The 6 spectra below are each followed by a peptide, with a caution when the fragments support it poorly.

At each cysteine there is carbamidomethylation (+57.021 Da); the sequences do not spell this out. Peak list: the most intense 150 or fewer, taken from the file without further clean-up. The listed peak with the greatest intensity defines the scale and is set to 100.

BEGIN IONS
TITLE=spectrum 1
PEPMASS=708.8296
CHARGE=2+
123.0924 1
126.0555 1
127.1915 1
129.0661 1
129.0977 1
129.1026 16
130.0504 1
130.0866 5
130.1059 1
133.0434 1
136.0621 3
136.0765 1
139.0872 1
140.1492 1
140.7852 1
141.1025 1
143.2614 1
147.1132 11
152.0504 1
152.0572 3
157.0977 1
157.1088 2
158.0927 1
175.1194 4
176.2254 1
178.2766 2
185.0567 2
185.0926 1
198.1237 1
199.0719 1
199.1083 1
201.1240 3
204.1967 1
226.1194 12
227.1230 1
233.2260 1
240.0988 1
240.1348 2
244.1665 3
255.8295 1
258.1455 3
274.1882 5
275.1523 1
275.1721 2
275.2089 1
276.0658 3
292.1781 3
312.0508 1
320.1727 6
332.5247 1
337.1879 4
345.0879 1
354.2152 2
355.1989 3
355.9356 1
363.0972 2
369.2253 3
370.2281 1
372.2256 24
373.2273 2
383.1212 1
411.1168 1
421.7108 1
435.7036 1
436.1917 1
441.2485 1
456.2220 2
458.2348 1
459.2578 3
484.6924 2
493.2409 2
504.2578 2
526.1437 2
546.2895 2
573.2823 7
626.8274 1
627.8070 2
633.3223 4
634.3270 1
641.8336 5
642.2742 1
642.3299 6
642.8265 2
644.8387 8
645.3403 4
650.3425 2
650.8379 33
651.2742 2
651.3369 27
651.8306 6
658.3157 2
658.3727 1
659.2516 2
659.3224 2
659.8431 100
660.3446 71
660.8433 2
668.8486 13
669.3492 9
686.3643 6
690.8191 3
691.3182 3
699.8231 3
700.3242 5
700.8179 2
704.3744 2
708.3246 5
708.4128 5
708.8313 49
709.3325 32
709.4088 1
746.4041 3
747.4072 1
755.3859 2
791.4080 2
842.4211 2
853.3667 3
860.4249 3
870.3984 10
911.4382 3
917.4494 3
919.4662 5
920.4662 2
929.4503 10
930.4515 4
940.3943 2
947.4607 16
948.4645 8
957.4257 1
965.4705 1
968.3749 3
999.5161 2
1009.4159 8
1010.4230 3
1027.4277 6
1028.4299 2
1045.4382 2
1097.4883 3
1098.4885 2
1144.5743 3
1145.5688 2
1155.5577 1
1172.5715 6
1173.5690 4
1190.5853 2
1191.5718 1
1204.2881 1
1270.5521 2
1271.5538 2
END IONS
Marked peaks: 147.1132 -> y1 | 275.1721 -> y2 | 372.2256 -> y3 | 459.2578 -> y4 | 546.2895 -> y5 | 633.3223 -> y6 | 746.4041 -> y7 | 1097.4883 -> y10 | 320.1727 -> b2 | 504.2578 -> b4 | 436.1917 -> b7^2 | 1045.4382 -> b9 | 1270.5521 -> b11 | 129.1026 -> y1-H2O | 130.0866 -> y1-NH3 | 258.1455 -> y2-NH3 | 354.2152 -> y3-H2O | 355.1989 -> y3-NH3 | 441.2485 -> y4-H2O | 999.5161 -> y10-H3PO4 | 573.2823 -> b5-H3PO4 | 686.3643 -> b6-H3PO4 | 853.3667 -> b7-H2O | 860.4249 -> b8-H3PO4 | 940.3943 -> b8-H2O | 947.4607 -> b9-H3PO4 | 1027.4277 -> b9-H2O | 1172.5715 -> b11-H3PO4 | 292.1781 -> a2 | 659.8431 -> prec-H3PO4^2 | 699.8231 -> prec-H2O^2 | 700.3242 -> prec-NH3^2 | 708.8313 -> prec^2 | 157.0977 -> int. PS-CO | 185.0926 -> int. PS | 198.1237 -> int. PQ-CO | 201.1240 -> int. IS | 226.1194 -> int. PQ | 136.0765 -> imm(Y) | 130.1059 -> y1-H2O M+1 | 227.1230 -> int. PQ M+1 | 373.2273 -> y3 M+1 | 634.3270 -> y6 M+1 | 660.3446 -> prec-H3PO4^2 M+1 | 660.8433 -> prec-H3PO4^2 M+2 | 700.8179 -> prec-NH3^2 M+1 | 709.3325 -> prec^2 M+1 | 747.4072 -> y7 M+1 | 948.4645 -> b9-H3PO4 M+1 | 1028.4299 -> b9-H2O M+1 | 1098.4885 -> y10 M+1 | 1173.5690 -> b11-H3PO4 M+1 | 1271.5538 -> b11 M+1
Putative peptide: RYPSS[Phospho]ISSSPQK (prob. 90%); alternatively RYPS[Phospho]SISSSPQK (prob. 5%)
The site of the modification is ambiguous.
Cleavages seen: 9 of 11

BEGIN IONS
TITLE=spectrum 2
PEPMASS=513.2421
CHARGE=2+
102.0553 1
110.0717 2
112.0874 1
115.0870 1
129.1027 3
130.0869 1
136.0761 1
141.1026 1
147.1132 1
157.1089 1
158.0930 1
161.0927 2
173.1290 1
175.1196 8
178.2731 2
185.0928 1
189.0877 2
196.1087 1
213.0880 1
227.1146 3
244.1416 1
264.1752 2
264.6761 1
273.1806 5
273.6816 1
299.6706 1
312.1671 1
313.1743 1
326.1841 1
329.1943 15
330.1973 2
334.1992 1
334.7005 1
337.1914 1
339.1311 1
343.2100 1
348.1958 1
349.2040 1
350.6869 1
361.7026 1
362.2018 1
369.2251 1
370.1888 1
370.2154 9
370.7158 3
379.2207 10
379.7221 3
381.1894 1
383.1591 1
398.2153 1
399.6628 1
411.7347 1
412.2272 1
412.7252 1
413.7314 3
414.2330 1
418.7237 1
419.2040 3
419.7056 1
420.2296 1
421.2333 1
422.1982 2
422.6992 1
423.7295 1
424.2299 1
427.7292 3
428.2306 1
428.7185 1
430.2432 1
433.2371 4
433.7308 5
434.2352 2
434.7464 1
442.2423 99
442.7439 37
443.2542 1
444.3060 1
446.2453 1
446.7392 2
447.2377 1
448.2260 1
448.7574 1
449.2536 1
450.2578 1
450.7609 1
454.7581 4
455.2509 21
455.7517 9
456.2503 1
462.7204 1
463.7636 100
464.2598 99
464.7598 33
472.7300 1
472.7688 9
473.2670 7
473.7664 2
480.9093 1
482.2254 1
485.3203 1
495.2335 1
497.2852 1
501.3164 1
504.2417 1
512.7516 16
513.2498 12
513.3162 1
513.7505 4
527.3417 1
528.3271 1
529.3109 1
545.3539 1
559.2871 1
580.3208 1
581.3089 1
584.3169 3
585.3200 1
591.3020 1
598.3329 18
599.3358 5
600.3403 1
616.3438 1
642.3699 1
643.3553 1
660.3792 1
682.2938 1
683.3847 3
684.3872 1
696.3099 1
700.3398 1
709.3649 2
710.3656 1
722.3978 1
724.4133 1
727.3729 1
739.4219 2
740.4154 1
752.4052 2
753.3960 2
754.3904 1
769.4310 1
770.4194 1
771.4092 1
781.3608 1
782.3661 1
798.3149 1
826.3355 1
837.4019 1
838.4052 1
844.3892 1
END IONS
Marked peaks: -
Putative peptide: none found

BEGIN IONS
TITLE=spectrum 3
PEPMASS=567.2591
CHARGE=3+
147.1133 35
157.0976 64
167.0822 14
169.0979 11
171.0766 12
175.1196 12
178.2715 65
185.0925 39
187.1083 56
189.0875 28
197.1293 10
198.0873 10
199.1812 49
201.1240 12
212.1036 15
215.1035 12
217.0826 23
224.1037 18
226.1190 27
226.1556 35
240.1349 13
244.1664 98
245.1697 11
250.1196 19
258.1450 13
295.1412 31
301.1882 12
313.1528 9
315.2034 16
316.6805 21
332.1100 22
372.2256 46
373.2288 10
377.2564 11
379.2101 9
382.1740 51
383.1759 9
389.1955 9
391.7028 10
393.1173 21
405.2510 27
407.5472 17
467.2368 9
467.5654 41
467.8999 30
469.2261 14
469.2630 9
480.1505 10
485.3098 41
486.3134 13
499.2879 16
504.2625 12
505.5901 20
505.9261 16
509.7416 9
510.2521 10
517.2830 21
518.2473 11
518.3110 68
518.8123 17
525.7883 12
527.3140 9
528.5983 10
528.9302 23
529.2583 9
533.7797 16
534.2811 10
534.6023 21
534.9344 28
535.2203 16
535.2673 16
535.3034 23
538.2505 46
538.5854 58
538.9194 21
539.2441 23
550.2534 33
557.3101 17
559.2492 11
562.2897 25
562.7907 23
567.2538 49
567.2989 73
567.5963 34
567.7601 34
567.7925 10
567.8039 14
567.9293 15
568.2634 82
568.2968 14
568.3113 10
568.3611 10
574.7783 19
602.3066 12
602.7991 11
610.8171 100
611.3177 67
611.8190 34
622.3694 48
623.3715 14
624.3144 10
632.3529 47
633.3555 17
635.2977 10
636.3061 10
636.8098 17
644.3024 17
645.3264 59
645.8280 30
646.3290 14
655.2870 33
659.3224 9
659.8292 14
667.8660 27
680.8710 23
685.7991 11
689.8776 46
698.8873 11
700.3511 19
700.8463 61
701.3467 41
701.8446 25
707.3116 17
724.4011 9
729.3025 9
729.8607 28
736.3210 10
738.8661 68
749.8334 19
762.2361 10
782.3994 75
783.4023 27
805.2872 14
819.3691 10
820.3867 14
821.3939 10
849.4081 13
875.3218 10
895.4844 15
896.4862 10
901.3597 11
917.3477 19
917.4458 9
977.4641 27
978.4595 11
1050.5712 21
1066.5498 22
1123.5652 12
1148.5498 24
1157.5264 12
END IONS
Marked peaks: 147.1133 -> y1 | 244.1664 -> y2 | 315.2034 -> y3 | 372.2256 -> y4 | 485.3098 -> y5 | 622.3694 -> y6 | 782.3994 -> y7 | 391.7028 -> y7^2 | 895.4844 -> y8 | 1066.5498 -> y10 | 533.7797 -> y10^2 | 1123.5652 -> y11 | 562.2897 -> y11^2 | 610.8171 -> y12^2 | 538.2505 -> y15^3 | 185.0925 -> b2 | 313.1528 -> b3 | 480.1505 -> b4 | 805.2872 -> b8 | 226.1556 -> y2-H2O | 602.3066 -> y12-NH3^2 | 645.3264 -> y13-H3PO4^2 | 685.7991 -> y13-NH3^2 | 749.8334 -> y14-NH3^2 | 167.0822 -> b2-H2O | 295.1412 -> b3-H2O | 382.1740 -> b4-H3PO4 | 707.3116 -> b8-H3PO4 | 559.2492 -> b11-H3PO4^2 | 644.3024 -> b13-H3PO4^2 | 157.0976 -> a2 | 534.6023 -> prec-H3PO4^3 | 567.2538 -> prec^3 | 212.1036 -> int. PGG | 226.1190 -> int. GAP | 379.2101 -> int. HLGA | 393.1173 -> int. PQS[Phospho] | 245.1697 -> y2 M+1 | 373.2288 -> y4 M+1 | 383.1759 -> b4-H3PO4 M+1 | 486.3134 -> y5 M+1 | 534.2811 -> y10^2 M+1 | 534.9344 -> prec-H3PO4^3 M+1 | 535.2673 -> prec-H3PO4^3 M+2 | 538.5854 -> y15^3 M+1 | 538.9194 -> y15^3 M+2 | 562.7907 -> y11^2 M+1 | 567.5963 -> prec^3 M+1 | 602.7991 -> y12-NH3^2 M+1 | 611.3177 -> y12^2 M+1 | 611.8190 -> y12^2 M+2 | 623.3715 -> y6 M+1 | 645.8280 -> y13-H3PO4^2 M+1 | 646.3290 -> y13-H3PO4^2 M+2 | 783.4023 -> y7 M+1 | 896.4862 -> y8 M+1
Putative peptide: SPQS[Phospho]PGGNICHLGAPK (prob. 50%); alternatively S[Phospho]PQSPGGNICHLGAPK (prob. 45%)
The site of the modification is ambiguous.

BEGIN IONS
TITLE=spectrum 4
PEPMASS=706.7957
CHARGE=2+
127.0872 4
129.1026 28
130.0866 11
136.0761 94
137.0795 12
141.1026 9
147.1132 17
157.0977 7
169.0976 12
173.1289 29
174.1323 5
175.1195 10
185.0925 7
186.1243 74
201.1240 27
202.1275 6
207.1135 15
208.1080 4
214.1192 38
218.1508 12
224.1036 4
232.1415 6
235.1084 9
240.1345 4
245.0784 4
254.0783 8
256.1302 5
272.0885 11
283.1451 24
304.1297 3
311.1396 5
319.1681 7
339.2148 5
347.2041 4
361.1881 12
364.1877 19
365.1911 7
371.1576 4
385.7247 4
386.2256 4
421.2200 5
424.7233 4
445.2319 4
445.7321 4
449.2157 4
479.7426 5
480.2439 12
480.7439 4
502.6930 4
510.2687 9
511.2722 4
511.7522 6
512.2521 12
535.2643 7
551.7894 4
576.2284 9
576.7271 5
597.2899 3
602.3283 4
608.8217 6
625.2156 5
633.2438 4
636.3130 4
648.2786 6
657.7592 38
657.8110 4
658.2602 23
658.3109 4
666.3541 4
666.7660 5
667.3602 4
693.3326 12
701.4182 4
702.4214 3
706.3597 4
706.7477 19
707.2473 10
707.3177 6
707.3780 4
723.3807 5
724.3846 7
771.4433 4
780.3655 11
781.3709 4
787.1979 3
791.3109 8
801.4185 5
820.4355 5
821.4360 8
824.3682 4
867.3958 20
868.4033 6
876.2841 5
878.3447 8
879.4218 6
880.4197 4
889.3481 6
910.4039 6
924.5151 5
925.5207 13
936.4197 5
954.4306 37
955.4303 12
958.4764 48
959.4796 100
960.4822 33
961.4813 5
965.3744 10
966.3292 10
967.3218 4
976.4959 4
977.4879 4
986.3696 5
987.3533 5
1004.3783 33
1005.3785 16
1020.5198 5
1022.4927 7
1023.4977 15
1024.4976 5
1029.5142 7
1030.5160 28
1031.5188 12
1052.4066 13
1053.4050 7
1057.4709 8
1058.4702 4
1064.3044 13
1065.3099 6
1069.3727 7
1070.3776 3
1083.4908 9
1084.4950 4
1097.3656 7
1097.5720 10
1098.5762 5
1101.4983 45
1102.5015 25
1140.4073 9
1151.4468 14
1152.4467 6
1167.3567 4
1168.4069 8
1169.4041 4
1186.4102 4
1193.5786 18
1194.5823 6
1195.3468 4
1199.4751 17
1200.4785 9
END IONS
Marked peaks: 175.1195 -> y1 | 232.1415 -> y2 | 791.3109 -> y7 | 878.3447 -> y8 | 965.3744 -> y9 | 1052.4066 -> y10 | 1199.4751 -> y11 | 214.1192 -> b2 | 361.1881 -> b3 | 449.2157 -> y4-NH3 | 636.3130 -> y6-H3PO4 | 693.3326 -> y7-H3PO4 | 780.3655 -> y8-H3PO4 | 867.3958 -> y9-H3PO4 | 954.4306 -> y10-H3PO4 | 1101.4983 -> y11-H3PO4 | 186.1243 -> a2 | 657.8110 -> prec-H3PO4^2 | 658.3109 -> prec-H3PO4^2 M+1 | 781.3709 -> y8-H3PO4 M+1 | 868.4033 -> y9-H3PO4 M+1 | 955.4303 -> y10-H3PO4 M+1 | 1053.4050 -> y10 M+1 | 1102.5015 -> y11-H3PO4 M+1 | 1200.4785 -> y11 M+1
Putative peptide: NVFSSSGT[Phospho]SFSGR (prob. 65%); alternatively NVFSSSGTS[Phospho]FSGR (prob. 30%)
The site of the modification is ambiguous.

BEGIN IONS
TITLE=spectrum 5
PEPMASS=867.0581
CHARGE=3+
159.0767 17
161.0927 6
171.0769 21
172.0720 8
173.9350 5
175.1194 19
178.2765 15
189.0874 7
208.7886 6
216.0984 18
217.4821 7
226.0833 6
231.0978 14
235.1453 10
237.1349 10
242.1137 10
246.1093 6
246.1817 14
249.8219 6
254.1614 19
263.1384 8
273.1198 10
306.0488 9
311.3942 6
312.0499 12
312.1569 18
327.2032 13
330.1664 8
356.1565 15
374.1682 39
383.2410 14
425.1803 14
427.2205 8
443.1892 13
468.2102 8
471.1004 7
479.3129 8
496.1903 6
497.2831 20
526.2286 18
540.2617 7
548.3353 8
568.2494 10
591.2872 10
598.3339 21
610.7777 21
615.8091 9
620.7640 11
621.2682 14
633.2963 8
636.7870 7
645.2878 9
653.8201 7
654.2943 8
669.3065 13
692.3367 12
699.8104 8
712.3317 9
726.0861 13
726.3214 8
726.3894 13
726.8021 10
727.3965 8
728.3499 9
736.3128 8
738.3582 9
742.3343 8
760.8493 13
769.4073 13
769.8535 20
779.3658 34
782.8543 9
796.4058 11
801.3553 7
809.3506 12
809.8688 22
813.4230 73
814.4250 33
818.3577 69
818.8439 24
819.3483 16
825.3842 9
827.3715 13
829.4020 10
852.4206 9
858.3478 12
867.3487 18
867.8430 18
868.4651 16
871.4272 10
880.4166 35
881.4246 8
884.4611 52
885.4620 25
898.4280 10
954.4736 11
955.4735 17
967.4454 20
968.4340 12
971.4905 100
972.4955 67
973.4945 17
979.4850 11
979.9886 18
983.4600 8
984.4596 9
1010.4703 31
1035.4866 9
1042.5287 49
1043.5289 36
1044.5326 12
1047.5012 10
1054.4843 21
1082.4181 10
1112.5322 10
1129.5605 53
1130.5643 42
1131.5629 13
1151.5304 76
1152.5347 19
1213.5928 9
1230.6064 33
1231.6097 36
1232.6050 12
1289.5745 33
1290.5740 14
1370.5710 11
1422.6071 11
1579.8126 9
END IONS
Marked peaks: 246.1817 -> y2 | 383.2410 -> y3 | 497.2831 -> y4 | 598.3339 -> y5 | 726.3894 -> y6 | 813.4230 -> y7 | 884.4611 -> y8 | 971.4905 -> y9 | 1042.5287 -> y10 | 1129.5605 -> y11 | 1230.6064 -> y12 | 615.8091 -> y12^2 | 979.4850 -> y19^2 | 159.0767 -> b2 | 273.1198 -> b3 | 374.1682 -> b4 | 620.7640 -> b12^2 | 954.4736 -> y9-NH3 | 1112.5322 -> y11-NH3 | 1213.5928 -> y12-NH3 | 779.3658 -> y15-NH3^2 | 871.4272 -> y17-H2O^2 | 356.1565 -> b4-H2O | 443.1892 -> b5-H2O | 742.3343 -> b8-H3PO4 | 726.8021 -> b14-H2O^2 | 161.0927 -> int. TS-CO | 171.0769 -> int. TS-H2O | 172.0720 -> int. GN | 189.0874 -> int. TS | 216.0984 -> int. NT | 231.0978 -> int. TE | 237.1349 -> int. HV | 246.1093 -> int. SAS | 327.2032 -> int. PTK | 621.2682 -> b12^2 M+1 | 727.3965 -> y6 M+1 | 814.4250 -> y7 M+1 | 885.4620 -> y8 M+1 | 972.4955 -> y9 M+1 | 973.4945 -> y9 M+2 | 979.9886 -> y19^2 M+1 | 1043.5289 -> y10 M+1 | 1044.5326 -> y10 M+2 | 1130.5643 -> y11 M+1 | 1131.5629 -> y11 M+2 | 1231.6097 -> y12 M+1 | 1232.6050 -> y12 M+2
Putative peptide: ASNTST[Phospho]PTKGNTETSASASQTNHVK (prob. 50%); alternatively ASNTS[Phospho]TPTKGNTETSASASQTNHVK (prob. 35%); alternatively ASNT[Phospho]STPTKGNTETSASASQTNHVK (prob. 10%)
The site of the modification is ambiguous.

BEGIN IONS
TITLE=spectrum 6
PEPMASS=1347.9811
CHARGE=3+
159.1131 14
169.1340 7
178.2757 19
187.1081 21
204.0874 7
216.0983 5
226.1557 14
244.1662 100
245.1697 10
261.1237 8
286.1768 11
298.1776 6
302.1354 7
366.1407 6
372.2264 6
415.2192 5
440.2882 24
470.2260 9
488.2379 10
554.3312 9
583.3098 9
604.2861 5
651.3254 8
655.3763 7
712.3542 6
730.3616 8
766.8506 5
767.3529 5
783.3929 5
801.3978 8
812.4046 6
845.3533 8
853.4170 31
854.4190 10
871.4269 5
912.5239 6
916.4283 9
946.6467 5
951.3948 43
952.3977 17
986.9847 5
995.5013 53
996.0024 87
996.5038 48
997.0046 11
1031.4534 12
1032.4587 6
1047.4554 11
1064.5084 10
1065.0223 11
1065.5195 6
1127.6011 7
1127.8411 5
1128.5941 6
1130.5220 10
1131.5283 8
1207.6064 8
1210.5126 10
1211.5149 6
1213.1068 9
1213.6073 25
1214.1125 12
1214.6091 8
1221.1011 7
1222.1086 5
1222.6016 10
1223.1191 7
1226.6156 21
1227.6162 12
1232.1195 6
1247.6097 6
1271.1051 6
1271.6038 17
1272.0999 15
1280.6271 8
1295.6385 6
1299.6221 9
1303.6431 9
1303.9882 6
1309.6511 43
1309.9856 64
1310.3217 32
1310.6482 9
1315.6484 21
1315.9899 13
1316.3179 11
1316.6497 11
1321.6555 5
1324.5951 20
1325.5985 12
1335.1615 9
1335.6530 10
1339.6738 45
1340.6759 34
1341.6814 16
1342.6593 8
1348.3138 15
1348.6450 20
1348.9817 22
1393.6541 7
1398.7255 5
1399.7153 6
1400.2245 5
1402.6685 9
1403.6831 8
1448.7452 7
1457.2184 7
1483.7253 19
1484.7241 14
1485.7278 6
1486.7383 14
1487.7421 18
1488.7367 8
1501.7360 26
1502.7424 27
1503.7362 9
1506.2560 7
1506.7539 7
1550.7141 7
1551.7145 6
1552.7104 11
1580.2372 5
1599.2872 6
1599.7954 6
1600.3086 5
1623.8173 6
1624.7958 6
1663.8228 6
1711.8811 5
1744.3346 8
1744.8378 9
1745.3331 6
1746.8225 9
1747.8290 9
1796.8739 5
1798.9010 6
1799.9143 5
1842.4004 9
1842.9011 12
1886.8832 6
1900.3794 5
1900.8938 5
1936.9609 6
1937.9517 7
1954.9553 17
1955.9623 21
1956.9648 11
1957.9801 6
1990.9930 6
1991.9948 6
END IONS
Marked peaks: 244.1662 -> y2 | 440.2882 -> y4 | 554.3312 -> y5 | 655.3763 -> y6 | 1127.6011 -> y10 | 1339.6738 -> y12 | 1486.7383 -> y13 | 1623.8173 -> y14 | 812.4046 -> y14^2 | 995.5013 -> y18^2 | 1271.1051 -> y23^2 | 1506.2560 -> y28^2 | 187.1081 -> b2 | 286.1768 -> b3 | 488.2379 -> b5 | 730.3616 -> b7 | 801.3978 -> b8 | 916.4283 -> b9 | 1031.4534 -> b10 | 1130.5220 -> b11 | 1315.6484 -> b13 | 1402.6685 -> b14 | 1501.7360 -> b15 | 1711.8811 -> b17 | 1798.9010 -> b18 | 226.1557 -> y2-H2O | 1321.6555 -> y12-H2O | 986.9847 -> y18-NH3^2 | 470.2260 -> b5-H2O | 583.3098 -> b6-H2O | 712.3542 -> b7-H2O | 783.3929 -> b8-H2O | 1483.7253 -> b15-H2O | 1954.9553 -> b20-H3PO4 | 159.1131 -> a2 | 216.0983 -> int. TN | 298.1776 -> int. PLS | 302.1354 -> int. VSD | 372.2264 -> int. VKGS | 415.2192 -> int. VSDL | 651.3254 -> int. PPATHF | 245.1697 -> y2 M+1 | 996.0024 -> y18^2 M+1 | 996.5038 -> y18^2 M+2 | 997.0046 -> y18^2 M+3 | 1032.4587 -> b10 M+1 | 1128.5941 -> y10 M+1 | 1131.5283 -> b11 M+1 | 1316.6497 -> b13 M+1 | 1340.6759 -> y12 M+1 | 1341.6814 -> y12 M+2 | 1403.6831 -> b14 M+1 | 1484.7241 -> b15-H2O M+1 | 1485.7278 -> b15-H2O M+2 | 1487.7421 -> y13 M+1 | 1488.7367 -> y13 M+2 | 1502.7424 -> b15 M+1 | 1503.7362 -> b15 M+2 | 1506.7539 -> y28^2 M+1 | 1624.7958 -> y14 M+1 | 1799.9143 -> b18 M+1 | 1955.9623 -> b20-H3PO4 M+1 | 1956.9648 -> b20-H3PO4 M+2 | 1957.9801 -> b20-H3PO4 M+3
Putative peptide: SVVSDLEADDVKGSVPLSSS[Phospho]PPATHFPDETEITNPVPK (prob. 75%); alternatively SVVSDLEADDVKGSVPLSS[Phospho]SPPATHFPDETEITNPVPK (prob. 15%); alternatively SVVSDLEADDVKGSVPLS[Phospho]SSPPATHFPDETEITNPVPK (prob. 5%)
The site of the modification is ambiguous.

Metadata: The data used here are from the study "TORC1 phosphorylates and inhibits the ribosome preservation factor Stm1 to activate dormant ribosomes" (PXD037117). The study's record names Saccharomyces cerevisiae and Homo sapiens. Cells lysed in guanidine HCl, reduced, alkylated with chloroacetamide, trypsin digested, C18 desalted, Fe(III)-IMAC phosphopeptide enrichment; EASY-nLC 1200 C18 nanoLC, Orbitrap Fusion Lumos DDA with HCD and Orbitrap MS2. The instrument in this experiment was Orbitrap Fusion Lumos.